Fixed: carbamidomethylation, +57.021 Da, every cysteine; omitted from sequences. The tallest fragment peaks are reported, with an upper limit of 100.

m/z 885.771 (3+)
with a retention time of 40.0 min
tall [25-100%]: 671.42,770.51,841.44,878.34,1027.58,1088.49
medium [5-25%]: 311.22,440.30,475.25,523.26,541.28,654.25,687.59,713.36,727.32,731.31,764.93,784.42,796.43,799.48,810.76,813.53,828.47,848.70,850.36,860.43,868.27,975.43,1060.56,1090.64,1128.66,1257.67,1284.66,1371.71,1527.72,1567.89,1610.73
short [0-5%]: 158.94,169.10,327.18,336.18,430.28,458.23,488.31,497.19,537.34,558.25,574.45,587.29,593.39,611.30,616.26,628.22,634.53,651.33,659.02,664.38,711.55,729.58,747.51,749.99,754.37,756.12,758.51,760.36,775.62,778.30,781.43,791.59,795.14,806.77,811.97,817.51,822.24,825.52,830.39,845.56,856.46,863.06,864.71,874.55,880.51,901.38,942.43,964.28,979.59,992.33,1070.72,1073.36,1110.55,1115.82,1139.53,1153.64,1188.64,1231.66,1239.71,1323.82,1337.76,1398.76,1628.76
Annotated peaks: 475.25 is y5 | 574.45 is y6 | 671.42 is y7 | 770.51 is y8 | 841.44 is y9 | 1027.58 is y10 | 1128.66 is y11 | 1257.67 is y12 | 1371.71 is y13 | 1567.89 is y15 | 784.42 is y15++ | 430.28 is b3 | 616.26 is b4 | 731.31 is b5 | 878.34 is b6 | 975.43 is b7 | 1088.49 is b8 | 1284.66 is b10 | 1398.76 is b11 | 1527.72 is b12 | 1628.76 is b13 | 458.23 is y5-NH3 | 654.25 is y7-NH3 | 1239.71 is y12-H2O | 713.36 is b5-H2O | 860.43 is b6-H2O | 1610.73 is b13-H2O | 1060.56 is a8
Possible identities:
1. YEHWDFPIPVNETWAVPVASAAR (prob. 0.99)
Molecular formula: C125H175N31O34 | Theoretical neutral mass: 2654.2918 Da | Intensity explained: 59% | Backbone bonds with an ion: 15 of 22 | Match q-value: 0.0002 | Measured neutral mass: 2654.291 Da | Order not fixed by the main ion series: Y1-H3, P9-V10, A19-R23

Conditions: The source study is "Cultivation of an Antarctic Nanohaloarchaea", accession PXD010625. Sample details: run type: fraction series; organism: Candidatus Nanohaloarchaeum antarcticus with Halorubrum lacusprofundi (enrichment co-culture); material: cells (whole cell protein extract); extract: SDS-PAGE gel slice, in-gel trypsin digest; fraction: gel slice below 52 kDa. Proteolytic enzyme: trypsin. The instrument used was Orbitrap Fusion Lumos. Low-resolution MS/MS; allow 0.5 m/z on fragment masses.